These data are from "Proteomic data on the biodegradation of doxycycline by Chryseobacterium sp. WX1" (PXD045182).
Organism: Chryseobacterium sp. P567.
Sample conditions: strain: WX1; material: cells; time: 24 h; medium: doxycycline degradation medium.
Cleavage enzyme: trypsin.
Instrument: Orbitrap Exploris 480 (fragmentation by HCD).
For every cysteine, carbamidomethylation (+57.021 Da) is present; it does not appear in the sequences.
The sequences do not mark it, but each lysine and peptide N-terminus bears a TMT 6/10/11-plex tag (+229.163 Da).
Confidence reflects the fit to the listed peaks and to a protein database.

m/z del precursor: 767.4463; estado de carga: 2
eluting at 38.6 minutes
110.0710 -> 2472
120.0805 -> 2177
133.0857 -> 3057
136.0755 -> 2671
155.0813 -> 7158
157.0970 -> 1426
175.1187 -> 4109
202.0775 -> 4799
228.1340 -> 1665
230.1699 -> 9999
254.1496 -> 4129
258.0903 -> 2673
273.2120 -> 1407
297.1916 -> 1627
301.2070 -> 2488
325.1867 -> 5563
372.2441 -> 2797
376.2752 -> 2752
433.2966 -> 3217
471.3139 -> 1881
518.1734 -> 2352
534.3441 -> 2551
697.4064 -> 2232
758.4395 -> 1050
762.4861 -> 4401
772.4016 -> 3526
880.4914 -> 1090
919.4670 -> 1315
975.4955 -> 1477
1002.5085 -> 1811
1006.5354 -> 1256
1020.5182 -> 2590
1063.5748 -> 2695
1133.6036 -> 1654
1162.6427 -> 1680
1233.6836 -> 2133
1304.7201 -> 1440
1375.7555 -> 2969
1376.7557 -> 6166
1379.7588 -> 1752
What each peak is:
175.1187  y1
762.4861  y6
1063.5748  y9
1162.6427  y10
1233.6836  y11
301.2070  b1
372.2441  b2
471.3139  b3
772.4016  b6
919.4670  b7
1020.5182  b8
1133.6036  b9
1002.5085  b8-H2O
273.2120  a1
758.4395  precursor-H2O^2
228.1340  AVG internal
120.0805  imm F
230.1699  tag ion
Best candidate: AAVGEDFTIIIR
Certainty: toss-up, 50%
Other contenders: AAVGEDFTIILR [toss-up, 50%]
The I/L forms fit the peaks equally well.